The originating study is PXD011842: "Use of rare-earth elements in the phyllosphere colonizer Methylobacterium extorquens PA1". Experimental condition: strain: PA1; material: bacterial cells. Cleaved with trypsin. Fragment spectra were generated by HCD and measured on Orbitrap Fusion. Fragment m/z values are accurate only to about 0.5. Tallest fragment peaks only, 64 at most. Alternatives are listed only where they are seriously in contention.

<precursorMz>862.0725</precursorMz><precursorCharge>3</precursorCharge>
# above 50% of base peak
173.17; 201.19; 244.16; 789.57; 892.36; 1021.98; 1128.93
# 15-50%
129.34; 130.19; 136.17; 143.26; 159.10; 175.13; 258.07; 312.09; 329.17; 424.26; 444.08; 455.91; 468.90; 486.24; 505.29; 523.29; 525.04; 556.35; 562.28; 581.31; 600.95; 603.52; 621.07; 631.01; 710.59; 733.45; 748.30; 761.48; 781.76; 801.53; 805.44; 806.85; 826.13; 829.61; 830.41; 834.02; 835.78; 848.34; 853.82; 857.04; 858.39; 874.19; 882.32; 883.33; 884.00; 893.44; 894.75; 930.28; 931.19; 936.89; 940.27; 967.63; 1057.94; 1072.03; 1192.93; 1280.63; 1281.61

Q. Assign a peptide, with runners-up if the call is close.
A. SLQDVYLDELKDSWSANDQMAR
Estimated probability: 99%

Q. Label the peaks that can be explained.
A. 136.17: immonium Y, 159.10: immonium W, 173.17: a2, 175.13: y1, 201.19: b2, 312.09: b3-NH3, 329.17: b3, 444.08: b4, 505.29: y4, 710.59: b12^2, 761.48: y13^2, 805.44: y7, 826.13: y14^2, 883.33: y15^2, 892.36: y8, 893.44: y8+i, 940.27: y16^2, 1128.93: y19^2, 1192.93: y20^2, 1280.63: y11, 1281.61: y11+i

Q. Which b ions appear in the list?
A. b2, b3, b4 and b12.

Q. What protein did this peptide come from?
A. Ferritin-like domain-containing protein (KEC54_06445, A0A1P8QJF5), residues 6 to 27 (other genes whose proteins hold it: 1).

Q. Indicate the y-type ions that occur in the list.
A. y1, y4, y7, y8, y11, y13, y14, y15, y16, y19 and y20.